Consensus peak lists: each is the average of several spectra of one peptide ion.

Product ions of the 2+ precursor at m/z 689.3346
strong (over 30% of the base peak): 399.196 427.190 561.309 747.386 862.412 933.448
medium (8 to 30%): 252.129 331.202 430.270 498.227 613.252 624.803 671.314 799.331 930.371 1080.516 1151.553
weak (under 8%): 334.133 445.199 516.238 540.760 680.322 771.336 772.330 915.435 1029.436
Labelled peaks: [(331.202, "y3"), (430.270, "y4"), (561.309, "y5"), (747.386, "y6"), (862.412, "y7"), (933.448, "y8"), (1080.516, "y9"), (540.760, "y9^2"), (1151.553, "y10"), (624.803, "y11^2"), (445.199, "b4"), (516.238, "b5"), (915.435, "y8-H2O"), (427.190, "b4-H2O"), (498.227, "b5-H2O"), (613.252, "b6-H2O"), (799.331, "b7-H2O"), (930.371, "b8-H2O"), (1029.436, "b9-H2O"), (680.322, "precursor-H2O^2"), (334.133, "internal-FAD")]
Assignment: EPAFADWMVGVR
Certainty: 99%
Bond coverage: 9 of 11

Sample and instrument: Sampled organism(s): Zea mays. For these spectra the fragmentation method was CID.